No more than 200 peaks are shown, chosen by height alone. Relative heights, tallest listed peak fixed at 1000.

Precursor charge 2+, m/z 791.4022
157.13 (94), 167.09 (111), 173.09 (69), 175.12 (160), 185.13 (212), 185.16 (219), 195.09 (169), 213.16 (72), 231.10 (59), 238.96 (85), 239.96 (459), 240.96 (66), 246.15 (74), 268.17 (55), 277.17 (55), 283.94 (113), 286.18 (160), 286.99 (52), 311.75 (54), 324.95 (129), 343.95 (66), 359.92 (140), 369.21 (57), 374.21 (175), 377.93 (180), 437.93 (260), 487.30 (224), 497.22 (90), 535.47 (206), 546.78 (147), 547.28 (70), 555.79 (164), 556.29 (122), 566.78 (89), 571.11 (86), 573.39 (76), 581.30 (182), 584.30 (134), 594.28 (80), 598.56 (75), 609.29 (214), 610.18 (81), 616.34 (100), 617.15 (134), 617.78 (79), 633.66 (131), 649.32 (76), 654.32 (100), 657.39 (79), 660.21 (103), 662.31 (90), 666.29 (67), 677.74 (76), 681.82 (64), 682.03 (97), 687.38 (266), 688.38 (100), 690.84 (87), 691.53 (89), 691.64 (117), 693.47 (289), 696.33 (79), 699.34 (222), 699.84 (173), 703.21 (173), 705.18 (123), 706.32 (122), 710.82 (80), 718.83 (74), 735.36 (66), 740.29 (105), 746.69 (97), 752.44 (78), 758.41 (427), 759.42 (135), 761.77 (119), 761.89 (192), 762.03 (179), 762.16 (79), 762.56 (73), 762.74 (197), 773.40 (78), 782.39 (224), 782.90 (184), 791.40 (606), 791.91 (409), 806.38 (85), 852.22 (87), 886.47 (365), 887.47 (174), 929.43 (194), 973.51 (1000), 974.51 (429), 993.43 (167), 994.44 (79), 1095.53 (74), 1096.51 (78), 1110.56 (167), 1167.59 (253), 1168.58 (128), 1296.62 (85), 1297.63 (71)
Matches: {"LATEGHSQAAEIQAR": 0.99}
Modified residues: none
Chemical formula: C65H108N22O24
Calculated mass: 1580.7907 Da
Share of listed intensity explained: 52%
Bond coverage: 13 of 14
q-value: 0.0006
Protein match: Spectrin (PTSG_09540, F2ULA6)
Species: Salpingoeca rosetta
What each peak is: 175.12 y1 +R, 246.15 y2 +A, 374.21 y3 +Q, 487.30 y4 +I, 616.34 y5 +E, 687.38 y6 +A, 758.41 y7 +A, 886.47 y8 +Q, 973.51 y9 +S, 1110.56 y10 +H, 555.79 y10(2+), 1167.59 y11 +G, 584.30 y11(2+), 1296.62 y12 +E, 699.34 y13(2+) +T, 185.13 b2 +LA, 286.18 b3 +T, 609.29 b6 +EGH, 696.33 b7 +S, 546.78 y10-18(2+), 268.17 b3-18, 806.38 b8-18, 157.13 a2, 581.30 a6, 782.39 prec-18(2+), 791.40 prec(2+), 167.09 int GH-28, 173.09 int AT, 195.09 int GH, 231.10 int TE, 547.28 y10-18(2+) isotope, 556.29 y10(2+) isotope, 699.84 y13(2+) isotope, 759.42 y7 isotope, 782.90 prec-18(2+) isotope, 791.91 prec(2+) isotope, 974.51 y9 isotope, 1168.58 y11 isotope, 1297.63 y12 isotope

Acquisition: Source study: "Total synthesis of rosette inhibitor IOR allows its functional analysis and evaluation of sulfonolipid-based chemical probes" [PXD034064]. The proteins underwent trypsin digestion.